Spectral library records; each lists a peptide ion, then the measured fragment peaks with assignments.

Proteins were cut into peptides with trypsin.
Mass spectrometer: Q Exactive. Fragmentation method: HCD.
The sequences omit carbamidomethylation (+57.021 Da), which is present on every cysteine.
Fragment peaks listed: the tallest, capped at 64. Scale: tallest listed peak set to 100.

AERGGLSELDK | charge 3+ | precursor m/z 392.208
471.230 , 100 b5
262.139 , 96 y2
556.320 , 84 a6
328.185 , 83
278.663 , 76
443.235 , 58 a5
375.223 , 56 y3
591.297 , 37 y5
217.082 , 35
189.087 , 32
584.316 , 30 b6
486.252 , 27 y4-H2O
485.285 , 23
226.118 , 21
516.240 , 21
292.192 , 21
729.353 , 19
504.264 , 18 y4
653.336 , 17 b7-H2O
197.129 , 16
244.129 , 16 y2-H2O
400.192 , 15 int. ERGG
432.219 , 13
357.186 , 13 b3
215.138 , 13
414.209 , 13 b4
356.241 , 12
600.305 , 12
303.177 , 12
417.220 , 12
643.351 , 12 a7
671.350 , 11 b7
288.177 , 10
267.117 , 10
286.151 , 10
488.249 , 10
772.395 , 9 a8
513.275 , 9
629.325 , 9
245.113 , 9 y2-NH3
520.253 , 9
271.151 , 9 int. RGG
209.092 , 8
382.184 , 8
422.215 , 8
269.124 , 8
378.707 , 8
266.124 , 8
800.388 , 8 b8
229.118 , 7
782.384 , 7 b8-H2O
621.310 , 7
319.672 , 7
185.165 , 7
199.071 , 6
454.201 , 6 b5-NH3
201.123 , 5
225.122 , 5
319.179 , 4
701.353 , 4
201.087 , 4 b2
386.212 , 4 a4
556.239 , 4
711.343 , 4
How sure: very strong, 99%

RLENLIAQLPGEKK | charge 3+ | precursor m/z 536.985
626.361 , 100 b5
299.062 , 89
513.277 , 78 b4
558.325 , 77 y5
598.369 , 59 a5
284.124 , 34 int. PGE
739.440 , 32 b6
938.552 , 31 b8
590.308 , 31
810.479 , 29 b7
223.082 , 26
412.220 , 25 int. PGEK
240.134 , 23
793.410 , 22
201.123 , 21
782.465 , 19
258.146 , 18
910.543 , 18 a8
599.364 , 18
671.411 , 17 y6
267.117 , 17
415.038 , 17
870.508 , 16 y8
203.118 , 11
200.103 , 10
711.450 , 10 a6
239.096 , 10
275.208 , 9 y2
703.398 , 9
244.166 , 9
344.978 , 9
341.220 , 8 int. NLI
359.027 , 8
907.496 , 8
461.270 , 8 y4
902.465 , 7
792.406 , 7
318.122 , 7
794.402 , 7
499.294 , 7
606.298 , 7
282.052 , 7
399.236 , 7 b3
641.345 , 7
1179.002 , 6
185.130 , 6
266.125 , 6
850.471 , 6
503.273 , 6
442.277 , 6
234.125 , 6
233.165 , 6
330.148 , 6
197.128 , 6
285.131 , 6
183.114 , 6
256.129 , 6
540.314 , 6 y5-H2O
974.213 , 6
646.347 , 5
544.261 , 5
342.154 , 5
195.089 , 5
322.187 , 5
How sure: very strong, 99%

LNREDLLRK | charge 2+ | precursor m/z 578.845
514.796 , 100
628.304 , 35 b5
741.387 , 16 b6
401.286 , 14
529.382 , 12 y4
854.473 , 10 b7
570.330 , 9 precursor-NH3^2+
826.481 , 7 a7
506.287 , 6
505.791 , 6 b8^2+
773.453 , 6 y6
262.140 , 5
871.494 , 5
1026.568 , 5 y8-NH3
286.188 , 5 y2-NH3
645.351 , 5
898.483 , 4
556.321 , 4
516.313 , 4
644.408 , 4 y5
569.839 , 4 precursor-H2O^2+
655.258 , 3
492.193 , 3
242.150 , 3
384.235 , 3 b3
228.135 , 3 b2
912.522 , 3 y7-NH3
872.482 , 3
561.822 , 3
784.429 , 2
513.790 , 2 y8-NH3^2+
377.166 , 2
458.253 , 2
786.294 , 2
183.113 , 2
401.234 , 2
611.280 , 1 b5-NH3
627.348 , 1
288.203 , 1
968.558 , 1
755.442 , 1 y6-H2O
1009.538 , 1
512.356 , 1 y4-NH3
497.777 , 1
271.176 , 1
394.125 , 1
357.201 , 1
856.399 , 1
226.118 , 1
367.210 , 1 b3-NH3
416.298 , 1 y3
561.321 , 1
533.266 , 1
756.431 , 1 y6-NH3
211.108 , 1 b2-NH3
491.793 , 1
965.550 , 1
515.218 , 1 int. NRED
How sure: very strong, 99%

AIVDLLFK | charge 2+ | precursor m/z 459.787
294.181 , 100 y2
328.186 , 96 int. IVD
734.444 , 43 y6
229.118 , 33 int. DL
215.102 , 32 int. VD
185.129 , 32 b2
342.202 , 27 int. DLL
407.265 , 26 y3
635.375 , 25 y5
520.349 , 25 y4
201.123 , 19 int. DL-CO
441.270 , 15 int. IVDL
276.170 , 14 y2-H2O
233.165 , 12 int. LF-CO
227.175 , 12 int. LL
413.278 , 11
300.191 , 9
199.180 , 9 int. LL-CO
185.165 , 8 int. IV-CO
261.160 , 8 int. LF
362.171 , 7
187.108 , 6 int. VD-CO
475.254 , 6
430.233 , 4
282.181 , 4
489.271 , 4 int. DLLF
456.255 , 4
395.263 , 3
213.160 , 3 int. IV
297.180 , 3
283.164 , 2
396.250 , 2
277.154 , 2 y2-NH3
231.149 , 2
543.324 , 2
618.357 , 2
317.150 , 2
219.149 , 2
560.344 , 2
324.192 , 1
447.260 , 1
374.242 , 1 int. LLF
310.175 , 1
How sure: very strong, 99%

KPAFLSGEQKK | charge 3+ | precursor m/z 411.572
444.260 , 100 b4
676.363 , 92 y6
246.156 , 82
316.165 , 78 int. PAF
375.198 , 56
589.331 , 50 y5
240.134 , 46
490.225 , 43
470.249 , 41
272.171 , 41
239.150 , 38
545.286 , 38
303.145 , 32
275.207 , 31 y2
273.178 , 29
279.181 , 29
936.514 , 28 y8
427.234 , 28 b4-NH3
484.245 , 27
789.446 , 27 y7
386.239 , 27 y3-NH3
557.344 , 27 b5
674.308 , 25
725.348 , 25
441.738 , 24
357.188 , 24
363.177 , 23
563.291 , 21
396.214 , 20
1007.554 , 20 y9
385.256 , 20 y3-H2O
297.193 , 20 b3
320.171 , 20
402.163 , 20 int. SGEQ
226.154 , 19 b2
376.197 , 19
399.241 , 18
403.267 , 18 y3
274.103 , 17 int. SGE
643.352 , 16
604.318 , 16
373.224 , 16
191.118 , 15
187.071 , 15
429.250 , 15 int. PAFL
245.077 , 14
260.161 , 14
257.161 , 14
306.159 , 14
534.273 , 14
586.275 , 14
229.130 , 13
233.165 , 13
371.690 , 12
503.272 , 12
280.163 , 12 b3-NH3
375.862 , 12
650.380 , 11
532.314 , 11 y4
402.251 , 11
355.246 , 10
255.145 , 10
226.118 , 10
632.310 , 10
How sure: very strong, 99%

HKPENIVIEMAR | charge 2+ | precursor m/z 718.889
1171.614 , 100 y10
775.405 , 21
922.470 , 19
575.278 , 15
248.150 , 15 b2-H2O
266.161 , 14 b2
993.508 , 11
688.366 , 10
245.077 , 10
341.146 , 9 int. PEN
945.512 , 8 y8
288.203 , 7
454.230 , 7 int. PENI
316.113 , 7
553.297 , 7 int. PENIV
888.477 , 7
377.195 , 6 y3
426.234 , 6
298.103 , 6
1237.584 , 5
227.102 , 4 int. PE
1122.547 , 4
183.076 , 4
1074.562 , 4 y9
216.098 , 4
801.446 , 4
989.528 , 4
1154.587 , 4 y10-NH3
183.150 , 3
201.087 , 3
602.363 , 3
1407.720 , 3
349.182 , 3
690.377 , 3
619.323 , 3 y5
558.251 , 3
217.082 , 3
231.124 , 3
525.304 , 3
506.240 , 3 y4
262.085 , 3
1153.601 , 3 y10-H2O
1299.720 , 3 y11
1173.601 , 3 b10-H2O
427.146 , 3
574.332 , 2
199.108 , 2 int. PE-CO
983.489 , 2
199.071 , 2
854.456 , 2
1104.549 , 1
990.518 , 1
1111.541 , 1
857.568 , 1
795.422 , 1
290.080 , 1
758.377 , 1
904.467 , 1
387.152 , 1
831.474 , 1 y7
270.107 , 1
671.347 , 1
377.112 , 1
390.209 , 1
How sure: very strong, 99%